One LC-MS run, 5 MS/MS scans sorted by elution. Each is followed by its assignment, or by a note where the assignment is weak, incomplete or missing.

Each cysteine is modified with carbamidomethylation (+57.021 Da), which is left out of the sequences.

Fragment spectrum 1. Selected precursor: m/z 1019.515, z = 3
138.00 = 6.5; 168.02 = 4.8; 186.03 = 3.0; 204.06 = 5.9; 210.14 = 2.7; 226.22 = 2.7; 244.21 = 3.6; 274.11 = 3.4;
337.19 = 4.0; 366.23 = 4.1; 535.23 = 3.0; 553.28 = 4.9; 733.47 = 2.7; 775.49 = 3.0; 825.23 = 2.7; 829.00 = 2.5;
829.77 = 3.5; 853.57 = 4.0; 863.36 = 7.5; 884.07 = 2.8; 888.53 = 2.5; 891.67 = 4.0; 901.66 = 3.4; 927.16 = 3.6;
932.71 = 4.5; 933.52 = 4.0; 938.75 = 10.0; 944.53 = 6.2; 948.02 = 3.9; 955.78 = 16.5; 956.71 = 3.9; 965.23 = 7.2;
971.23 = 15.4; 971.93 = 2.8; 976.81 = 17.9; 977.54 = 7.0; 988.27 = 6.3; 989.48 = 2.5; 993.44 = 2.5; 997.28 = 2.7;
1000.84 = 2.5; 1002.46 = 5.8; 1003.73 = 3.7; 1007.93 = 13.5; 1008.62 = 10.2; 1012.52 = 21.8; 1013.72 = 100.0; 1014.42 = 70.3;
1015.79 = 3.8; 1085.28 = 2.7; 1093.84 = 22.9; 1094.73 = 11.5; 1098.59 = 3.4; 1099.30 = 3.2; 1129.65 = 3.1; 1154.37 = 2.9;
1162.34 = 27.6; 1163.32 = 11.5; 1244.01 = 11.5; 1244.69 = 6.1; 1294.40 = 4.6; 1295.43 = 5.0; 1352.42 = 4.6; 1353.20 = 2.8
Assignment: EPQDTYHYLPFSLPHRRPHFFFPK
Probability correct: 90%
Other candidates: none
Mods: none | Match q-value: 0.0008
Peak labels:
138.00 = 6.5 <unassigned>; 168.02 = 4.8 <unassigned>; 186.03 = 3.0 <unassigned>; 204.06 = 5.9 <unassigned>; 210.14 = 2.7 <unassigned>; 226.22 = 2.7 <y2-H2O>; 244.21 = 3.6 <y2>; 274.11 = 3.4 <unassigned>;
337.19 = 4.0 <b3-H2O>; 366.23 = 4.1 <unassigned>; 535.23 = 3.0 <unassigned>; 553.28 = 4.9 <b5-H2O>; 733.47 = 2.7 <y11++>; 775.49 = 3.0 <unassigned>; 825.23 = 2.7 <unassigned>; 829.00 = 2.5 <unassigned>;
829.77 = 3.5 <unassigned>; 853.57 = 4.0 <unassigned>; 863.36 = 7.5 <unassigned>; 884.07 = 2.8 <unassigned>; 888.53 = 2.5 <unassigned>; 891.67 = 4.0 <unassigned>; 901.66 = 3.4 <unassigned>; 927.16 = 3.6 <unassigned>;
932.71 = 4.5 <unassigned>; 933.52 = 4.0 <unassigned>; 938.75 = 10.0 <b22+++ or y22-NH3+++>; 944.53 = 6.2 <unassigned>; 948.02 = 3.9 <unassigned>; 955.78 = 16.5 <y15++>; 956.71 = 3.9 <unassigned>; 965.23 = 7.2 <unassigned>;
971.23 = 15.4 <b23+++ or y23-NH3+++>; 971.93 = 2.8 <unassigned>; 976.81 = 17.9 <y23+++>; 977.54 = 7.0 <unassigned>; 988.27 = 6.3 <unassigned>; 989.48 = 2.5 <unassigned>; 993.44 = 2.5 <unassigned>; 997.28 = 2.7 <unassigned>;
1000.84 = 2.5 <unassigned>; 1002.46 = 5.8 <unassigned>; 1003.73 = 3.7 <unassigned>; 1007.93 = 13.5 <unassigned>; 1008.62 = 10.2 <unassigned>; 1012.52 = 21.8 <y16++>; 1013.72 = 100.0 <prec-H2O+++>; 1014.42 = 70.3 <unassigned>;
1015.79 = 3.8 <unassigned>; 1085.28 = 2.7 <unassigned>; 1093.84 = 22.9 <y17++>; 1094.73 = 11.5 <unassigned>; 1098.59 = 3.4 <unassigned>; 1099.30 = 3.2 <unassigned>; 1129.65 = 3.1 <unassigned>; 1154.37 = 2.9 <unassigned>;
1162.34 = 27.6 <y18++>; 1163.32 = 11.5 <unassigned>; 1244.01 = 11.5 <y19++>; 1244.69 = 6.1 <b10>; 1294.40 = 4.6 <y20++>; 1295.43 = 5.0 <unassigned>; 1352.42 = 4.6 <unassigned>; 1353.20 = 2.8 <unassigned>

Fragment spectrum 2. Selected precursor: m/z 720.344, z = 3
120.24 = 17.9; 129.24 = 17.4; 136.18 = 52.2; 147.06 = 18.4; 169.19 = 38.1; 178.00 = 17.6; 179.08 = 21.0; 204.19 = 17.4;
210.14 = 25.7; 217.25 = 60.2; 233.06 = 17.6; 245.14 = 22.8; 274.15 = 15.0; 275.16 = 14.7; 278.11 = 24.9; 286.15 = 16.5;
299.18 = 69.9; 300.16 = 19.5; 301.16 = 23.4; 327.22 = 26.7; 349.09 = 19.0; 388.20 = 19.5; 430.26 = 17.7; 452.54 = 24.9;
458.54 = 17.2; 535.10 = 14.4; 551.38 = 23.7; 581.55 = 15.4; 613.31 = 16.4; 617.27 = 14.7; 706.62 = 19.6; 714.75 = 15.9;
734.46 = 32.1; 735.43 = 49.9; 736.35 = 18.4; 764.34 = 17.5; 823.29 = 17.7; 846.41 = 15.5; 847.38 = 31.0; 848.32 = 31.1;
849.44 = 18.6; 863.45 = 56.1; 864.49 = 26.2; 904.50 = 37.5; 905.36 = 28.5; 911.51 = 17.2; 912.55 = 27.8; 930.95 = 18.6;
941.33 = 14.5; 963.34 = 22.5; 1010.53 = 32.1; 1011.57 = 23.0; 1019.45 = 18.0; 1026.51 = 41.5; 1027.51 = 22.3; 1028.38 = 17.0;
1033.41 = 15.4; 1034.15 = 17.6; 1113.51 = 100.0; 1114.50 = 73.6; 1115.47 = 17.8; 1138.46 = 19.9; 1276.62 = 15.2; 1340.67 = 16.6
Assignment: IMNGEADAMSLDGGFVYIAGK
Probability correct: 90%
Other candidates: none
Mods: none
Peak labels:
120.24 = 17.9 <immonium F>; 129.24 = 17.4 <unassigned>; 136.18 = 52.2 <immonium Y>; 147.06 = 18.4 <y1>; 169.19 = 38.1 <unassigned>; 178.00 = 17.6 <unassigned>; 179.08 = 21.0 <unassigned>; 204.19 = 17.4 <y2>;
210.14 = 25.7 <unassigned>; 217.25 = 60.2 <a2>; 233.06 = 17.6 <unassigned>; 245.14 = 22.8 <b2>; 274.15 = 15.0 <unassigned>; 275.16 = 14.7 <unassigned>; 278.11 = 24.9 <unassigned>; 286.15 = 16.5 <unassigned>;
299.18 = 69.9 <unassigned>; 300.16 = 19.5 <unassigned>; 301.16 = 23.4 <unassigned>; 327.22 = 26.7 <unassigned>; 349.09 = 19.0 <unassigned>; 388.20 = 19.5 <y4>; 430.26 = 17.7 <unassigned>; 452.54 = 24.9 <unassigned>;
458.54 = 17.2 <unassigned>; 535.10 = 14.4 <unassigned>; 551.38 = 23.7 <y5>; 581.55 = 15.4 <unassigned>; 613.31 = 16.4 <unassigned>; 617.27 = 14.7 <unassigned>; 706.62 = 19.6 <unassigned>; 714.75 = 15.9 <unassigned>;
734.46 = 32.1 <unassigned>; 735.43 = 49.9 <unassigned>; 736.35 = 18.4 <unassigned>; 764.34 = 17.5 <unassigned>; 823.29 = 17.7 <unassigned>; 846.41 = 15.5 <unassigned>; 847.38 = 31.0 <unassigned>; 848.32 = 31.1 <unassigned>;
849.44 = 18.6 <unassigned>; 863.45 = 56.1 <y17-H2O++>; 864.49 = 26.2 <unassigned>; 904.50 = 37.5 <unassigned>; 905.36 = 28.5 <unassigned>; 911.51 = 17.2 <y9>; 912.55 = 27.8 <unassigned>; 930.95 = 18.6 <unassigned>;
941.33 = 14.5 <unassigned>; 963.34 = 22.5 <unassigned>; 1010.53 = 32.1 <unassigned>; 1011.57 = 23.0 <unassigned>; 1019.45 = 18.0 <unassigned>; 1026.51 = 41.5 <y10>; 1027.51 = 22.3 <y10 isotope>; 1028.38 = 17.0 <unassigned>;
1033.41 = 15.4 <unassigned>; 1034.15 = 17.6 <unassigned>; 1113.51 = 100.0 <unassigned>; 1114.50 = 73.6 <unassigned>; 1115.47 = 17.8 <unassigned>; 1138.46 = 19.9 <unassigned>; 1276.62 = 15.2 <unassigned>; 1340.67 = 16.6 <unassigned>

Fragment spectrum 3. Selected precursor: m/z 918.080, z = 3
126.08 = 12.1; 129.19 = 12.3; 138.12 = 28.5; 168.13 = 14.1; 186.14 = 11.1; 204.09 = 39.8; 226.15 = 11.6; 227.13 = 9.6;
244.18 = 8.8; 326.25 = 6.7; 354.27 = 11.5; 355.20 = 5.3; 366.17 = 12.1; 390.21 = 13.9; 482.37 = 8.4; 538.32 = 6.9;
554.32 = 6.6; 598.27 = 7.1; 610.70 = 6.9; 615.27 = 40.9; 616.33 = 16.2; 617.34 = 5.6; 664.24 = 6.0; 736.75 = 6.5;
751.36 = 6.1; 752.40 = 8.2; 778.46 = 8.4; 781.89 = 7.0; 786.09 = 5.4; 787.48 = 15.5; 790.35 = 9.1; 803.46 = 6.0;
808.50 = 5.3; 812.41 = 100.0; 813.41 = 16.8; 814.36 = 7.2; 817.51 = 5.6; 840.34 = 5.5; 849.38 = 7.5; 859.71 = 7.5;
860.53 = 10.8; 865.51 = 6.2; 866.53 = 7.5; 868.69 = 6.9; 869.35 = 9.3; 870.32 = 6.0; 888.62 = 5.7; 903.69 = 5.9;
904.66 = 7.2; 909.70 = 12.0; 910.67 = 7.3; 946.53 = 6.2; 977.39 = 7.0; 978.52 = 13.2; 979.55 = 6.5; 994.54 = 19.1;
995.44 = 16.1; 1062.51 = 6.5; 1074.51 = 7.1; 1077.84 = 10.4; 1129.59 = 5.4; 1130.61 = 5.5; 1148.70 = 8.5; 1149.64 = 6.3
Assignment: not identified

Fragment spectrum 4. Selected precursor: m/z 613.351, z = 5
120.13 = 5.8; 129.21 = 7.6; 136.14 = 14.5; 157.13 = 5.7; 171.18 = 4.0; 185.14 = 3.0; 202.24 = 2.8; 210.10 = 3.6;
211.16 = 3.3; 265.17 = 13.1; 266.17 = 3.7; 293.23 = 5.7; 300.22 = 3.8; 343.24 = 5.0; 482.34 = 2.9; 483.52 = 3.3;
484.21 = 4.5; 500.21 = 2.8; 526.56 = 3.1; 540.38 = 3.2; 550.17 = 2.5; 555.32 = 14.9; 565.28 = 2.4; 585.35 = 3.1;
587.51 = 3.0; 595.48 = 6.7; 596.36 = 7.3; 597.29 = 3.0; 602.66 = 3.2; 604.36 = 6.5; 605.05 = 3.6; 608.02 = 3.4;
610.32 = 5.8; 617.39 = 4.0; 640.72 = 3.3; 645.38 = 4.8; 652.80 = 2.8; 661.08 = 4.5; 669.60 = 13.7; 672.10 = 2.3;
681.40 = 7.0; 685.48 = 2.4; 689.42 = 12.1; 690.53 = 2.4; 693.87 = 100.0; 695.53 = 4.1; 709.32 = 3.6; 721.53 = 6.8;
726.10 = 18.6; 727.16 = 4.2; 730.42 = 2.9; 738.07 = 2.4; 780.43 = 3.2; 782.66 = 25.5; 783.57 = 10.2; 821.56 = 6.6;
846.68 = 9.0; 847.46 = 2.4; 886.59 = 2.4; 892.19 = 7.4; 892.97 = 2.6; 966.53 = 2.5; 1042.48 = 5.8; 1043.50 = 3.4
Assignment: YEPPFRGLLANLKLGERPPALLGSQGLR
Probability correct: 90%
Other candidates: none
Mods: none | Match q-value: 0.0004
Peak labels:
120.13 = 5.8 <immonium F>; 129.21 = 7.6 <unassigned>; 136.14 = 14.5 <immonium Y>; 157.13 = 5.7 <y1-H2O>; 171.18 = 4.0 <unassigned>; 185.14 = 3.0 <unassigned>; 202.24 = 2.8 <unassigned>; 210.10 = 3.6 <unassigned>;
211.16 = 3.3 <unassigned>; 265.17 = 13.1 <a2>; 266.17 = 3.7 <unassigned>; 293.23 = 5.7 <b2>; 300.22 = 3.8 <unassigned>; 343.24 = 5.0 <unassigned>; 482.34 = 2.9 <unassigned>; 483.52 = 3.3 <unassigned>;
484.21 = 4.5 <unassigned>; 500.21 = 2.8 <unassigned>; 526.56 = 3.1 <unassigned>; 540.38 = 3.2 <unassigned>; 550.17 = 2.5 <unassigned>; 555.32 = 14.9 <y11++>; 565.28 = 2.4 <unassigned>; 585.35 = 3.1 <unassigned>;
587.51 = 3.0 <unassigned>; 595.48 = 6.7 <unassigned>; 596.36 = 7.3 <unassigned>; 597.29 = 3.0 <unassigned>; 602.66 = 3.2 <unassigned>; 604.36 = 6.5 <unassigned>; 605.05 = 3.6 <unassigned>; 608.02 = 3.4 <unassigned>;
610.32 = 5.8 <unassigned>; 617.39 = 4.0 <y6>; 640.72 = 3.3 <unassigned>; 645.38 = 4.8 <unassigned>; 652.80 = 2.8 <unassigned>; 661.08 = 4.5 <unassigned>; 669.60 = 13.7 <unassigned>; 672.10 = 2.3 <unassigned>;
681.40 = 7.0 <unassigned>; 685.48 = 2.4 <unassigned>; 689.42 = 12.1 <unassigned>; 690.53 = 2.4 <unassigned>; 693.87 = 100.0 <unassigned>; 695.53 = 4.1 <unassigned>; 709.32 = 3.6 <unassigned>; 721.53 = 6.8 <unassigned>;
726.10 = 18.6 <y14++>; 727.16 = 4.2 <unassigned>; 730.42 = 2.9 <y7>; 738.07 = 2.4 <unassigned>; 780.43 = 3.2 <unassigned>; 782.66 = 25.5 <y15++>; 783.57 = 10.2 <unassigned>; 821.56 = 6.6 <unassigned>;
846.68 = 9.0 <y16++>; 847.46 = 2.4 <unassigned>; 886.59 = 2.4 <unassigned>; 892.19 = 7.4 <unassigned>; 892.97 = 2.6 <unassigned>; 966.53 = 2.5 <unassigned>; 1042.48 = 5.8 <unassigned>; 1043.50 = 3.4 <unassigned>

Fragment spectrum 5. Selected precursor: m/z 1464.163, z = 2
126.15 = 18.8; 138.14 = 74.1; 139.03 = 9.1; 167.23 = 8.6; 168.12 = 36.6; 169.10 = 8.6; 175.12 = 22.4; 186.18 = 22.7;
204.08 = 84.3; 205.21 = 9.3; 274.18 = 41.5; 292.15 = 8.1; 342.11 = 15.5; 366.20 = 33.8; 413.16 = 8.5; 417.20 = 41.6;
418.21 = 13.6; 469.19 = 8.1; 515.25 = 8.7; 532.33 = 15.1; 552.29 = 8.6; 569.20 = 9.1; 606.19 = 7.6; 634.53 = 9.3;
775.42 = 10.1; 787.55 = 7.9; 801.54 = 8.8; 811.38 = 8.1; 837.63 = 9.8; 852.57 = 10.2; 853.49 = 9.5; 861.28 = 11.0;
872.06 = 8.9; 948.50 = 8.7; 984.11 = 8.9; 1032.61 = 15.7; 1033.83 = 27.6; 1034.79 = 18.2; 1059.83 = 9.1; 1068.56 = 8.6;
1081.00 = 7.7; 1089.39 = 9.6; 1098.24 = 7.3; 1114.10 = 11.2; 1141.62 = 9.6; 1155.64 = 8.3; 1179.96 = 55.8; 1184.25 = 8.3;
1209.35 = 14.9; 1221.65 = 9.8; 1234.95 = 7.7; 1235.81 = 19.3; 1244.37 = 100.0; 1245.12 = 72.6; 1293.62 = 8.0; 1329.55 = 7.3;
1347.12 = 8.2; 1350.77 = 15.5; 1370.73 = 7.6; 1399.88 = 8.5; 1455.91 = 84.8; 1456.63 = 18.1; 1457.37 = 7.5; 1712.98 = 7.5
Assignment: EVPDEYEVGSFMEEVRQELEDLER
Probability correct: 90%
Other candidates: none
Mods: none | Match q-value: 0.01
Peak labels:
126.15 = 18.8 <unassigned>; 138.14 = 74.1 <unassigned>; 139.03 = 9.1 <unassigned>; 167.23 = 8.6 <unassigned>; 168.12 = 36.6 <unassigned>; 169.10 = 8.6 <unassigned>; 175.12 = 22.4 <y1>; 186.18 = 22.7 <unassigned>;
204.08 = 84.3 <unassigned>; 205.21 = 9.3 <unassigned>; 274.18 = 41.5 <unassigned>; 292.15 = 8.1 <unassigned>; 342.11 = 15.5 <unassigned>; 366.20 = 33.8 <unassigned>; 413.16 = 8.5 <a4>; 417.20 = 41.6 <y3>;
418.21 = 13.6 <y3 isotope>; 469.19 = 8.1 <unassigned>; 515.25 = 8.7 <y4-NH3>; 532.33 = 15.1 <y4>; 552.29 = 8.6 <b5-H2O>; 569.20 = 9.1 <unassigned>; 606.19 = 7.6 <unassigned>; 634.53 = 9.3 <unassigned>;
775.42 = 10.1 <unassigned>; 787.55 = 7.9 <unassigned>; 801.54 = 8.8 <unassigned>; 811.38 = 8.1 <unassigned>; 837.63 = 9.8 <unassigned>; 852.57 = 10.2 <unassigned>; 853.49 = 9.5 <unassigned>; 861.28 = 11.0 <unassigned>;
872.06 = 8.9 <unassigned>; 948.50 = 8.7 <unassigned>; 984.11 = 8.9 <y16++>; 1032.61 = 15.7 <unassigned>; 1033.83 = 27.6 <y17++>; 1034.79 = 18.2 <unassigned>; 1059.83 = 9.1 <unassigned>; 1068.56 = 8.6 <unassigned>;
1081.00 = 7.7 <unassigned>; 1089.39 = 9.6 <unassigned>; 1098.24 = 7.3 <y18++>; 1114.10 = 11.2 <unassigned>; 1141.62 = 9.6 <unassigned>; 1155.64 = 8.3 <unassigned>; 1179.96 = 55.8 <y19++>; 1184.25 = 8.3 <unassigned>;
1209.35 = 14.9 <unassigned>; 1221.65 = 9.8 <unassigned>; 1234.95 = 7.7 <y20-H2O++>; 1235.81 = 19.3 <unassigned>; 1244.37 = 100.0 <y20++>; 1245.12 = 72.6 <unassigned>; 1293.62 = 8.0 <unassigned>; 1329.55 = 7.3 <unassigned>;
1347.12 = 8.2 <unassigned>; 1350.77 = 15.5 <unassigned>; 1370.73 = 7.6 <unassigned>; 1399.88 = 8.5 <y23++>; 1455.91 = 84.8 <unassigned>; 1456.63 = 18.1 <unassigned>; 1457.37 = 7.5 <unassigned>; 1712.98 = 7.5 <a15>

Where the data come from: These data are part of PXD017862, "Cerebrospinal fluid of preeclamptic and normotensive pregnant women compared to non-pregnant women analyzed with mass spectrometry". The sample comes from Homo sapiens. The study asks whether pregnancy-related proteins in cerebrospinal fluid are associated with preeclampsia. CSF collected at spinal anesthesia from preeclamptic women, normotensive pregnant women and non-pregnant women was compared by label-free proteomics. Conditions of this sample: material: cerebrospinal fluid; clinical group: preeclampsia. Protease for the digest: trypsin. Source instrument: Orbitrap Fusion Lumos. Fragments were measured at unit resolution, so match them within 0.5 m/z.